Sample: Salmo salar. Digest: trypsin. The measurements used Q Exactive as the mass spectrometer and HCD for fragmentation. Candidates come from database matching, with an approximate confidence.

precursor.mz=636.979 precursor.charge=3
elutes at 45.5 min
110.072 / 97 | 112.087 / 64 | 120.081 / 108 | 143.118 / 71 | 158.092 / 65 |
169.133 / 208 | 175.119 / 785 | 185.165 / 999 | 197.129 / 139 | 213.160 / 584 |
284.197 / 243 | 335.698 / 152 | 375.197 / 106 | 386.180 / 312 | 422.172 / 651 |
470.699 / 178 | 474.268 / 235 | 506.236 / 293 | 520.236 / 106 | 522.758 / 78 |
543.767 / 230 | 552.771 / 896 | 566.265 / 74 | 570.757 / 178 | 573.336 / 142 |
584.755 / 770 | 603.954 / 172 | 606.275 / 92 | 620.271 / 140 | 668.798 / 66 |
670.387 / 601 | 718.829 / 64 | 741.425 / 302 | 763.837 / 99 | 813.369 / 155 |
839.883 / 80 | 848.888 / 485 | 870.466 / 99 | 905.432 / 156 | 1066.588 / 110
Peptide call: VLAVFC[+57.0215]DPVEAPVVAER, carrying a calcium ion in place of two protons (+37.947 Da) at an undetermined site
Reliability: 90%
Protein match: Kininogen (LOC106584303, A0A1S3PBB7); Position in protein: 128-144; Taxon: Salmo salar; Measured neutral mass: 1907.915 Da
Assignments: 185.165 (a2), 175.119 (y1), 670.387 (y6), 213.160 (b2), 848.888 (y15(2+)), 741.425 (y7), 284.197 (b3), 474.268 (y4), 169.133 (int(PV-28)), 603.954 (y16(3+)), 905.432 (y16(2+)), 813.369 (y14(2+)), 335.698 (y6(2+)), 573.336 (y5), 197.129 (int(PV)), 1066.588 (y10), 120.081 (imm(F)), 375.197 (y3), 870.466 (y8), 763.837 (y13(2+)), 839.883 (y15-18(2+)), 566.265 (y15(3+)), 158.092 (y1-17), 112.087 (imm(R-17))